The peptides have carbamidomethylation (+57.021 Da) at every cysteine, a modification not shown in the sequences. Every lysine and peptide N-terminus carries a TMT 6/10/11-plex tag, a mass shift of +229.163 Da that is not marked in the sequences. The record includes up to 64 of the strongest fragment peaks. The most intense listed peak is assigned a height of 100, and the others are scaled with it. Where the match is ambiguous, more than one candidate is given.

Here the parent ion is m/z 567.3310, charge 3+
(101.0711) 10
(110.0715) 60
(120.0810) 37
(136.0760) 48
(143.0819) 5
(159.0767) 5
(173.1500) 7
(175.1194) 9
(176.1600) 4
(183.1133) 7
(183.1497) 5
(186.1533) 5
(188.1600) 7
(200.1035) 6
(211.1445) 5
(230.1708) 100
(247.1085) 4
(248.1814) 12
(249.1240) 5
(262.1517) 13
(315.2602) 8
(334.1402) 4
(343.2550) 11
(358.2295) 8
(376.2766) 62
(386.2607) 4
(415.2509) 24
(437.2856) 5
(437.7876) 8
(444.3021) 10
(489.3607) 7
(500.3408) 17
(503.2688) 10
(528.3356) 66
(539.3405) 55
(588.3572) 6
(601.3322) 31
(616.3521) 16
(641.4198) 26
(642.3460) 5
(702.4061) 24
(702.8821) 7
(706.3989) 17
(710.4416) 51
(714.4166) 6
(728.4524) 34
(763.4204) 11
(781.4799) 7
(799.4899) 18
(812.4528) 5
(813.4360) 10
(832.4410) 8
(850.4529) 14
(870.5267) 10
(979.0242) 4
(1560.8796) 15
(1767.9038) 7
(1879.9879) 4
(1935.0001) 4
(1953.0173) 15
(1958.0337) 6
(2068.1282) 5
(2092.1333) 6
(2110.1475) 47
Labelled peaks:
ion	m/z
imm Q	101.0711
imm Y	136.0760
int AA	143.0819
int SA	159.0767
int AQ	200.1035
whole tag	230.1708
b1+	358.2295
y1+	376.2766
b2+	415.2509
a3+	500.3408
b3+	528.3356
y2+	539.3405
b4+	641.4198
y3+	702.4061
b5-H2O+	710.4416
b5+	728.4524
b6-H2O+	781.4799
b6+	799.4899
y4-H2O+	812.4528
y4-NH3+	813.4360
b7+	870.5267
Interpretation: QGLISAAQYYK (confidence 0.99)
Chemical formula: C73[13C]8H128N16[15N]2O21 | Error: +0.1 ppm | Intensity explained: 55% | Backbone bonds with an ion: 10 of 10 | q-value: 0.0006 | Source protein: E3 ubiquitin-protein ligase ZNF598 (ZNF598, Q86UK7) | Protein positions: 787-797 | Species: Homo sapiens | Neutral mass: 1698.971 Da

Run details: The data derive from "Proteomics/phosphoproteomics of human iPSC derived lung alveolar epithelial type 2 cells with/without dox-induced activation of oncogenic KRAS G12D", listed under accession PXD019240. Taxon: Homo sapiens. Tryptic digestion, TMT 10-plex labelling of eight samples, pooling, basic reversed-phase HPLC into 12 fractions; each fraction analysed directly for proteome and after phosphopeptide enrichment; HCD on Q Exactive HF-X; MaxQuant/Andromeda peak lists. Experimental condition: strain: iPSC line with NKX2-1 GFP and SFTPC tdTomato reporters; material: iPSC-derived alveolar epithelial type 2 cells; genotype: doxycycline-inducible KRAS G12D in AAVS1; extract: whole proteome; tmt mix: doxycycline vs vehicle. For digestion, trypsin was used. The instrument was Q Exactive HF-X. These are deconvoluted peaks, so an ion of higher charge, the precursor included, can appear at its 1+ m/z.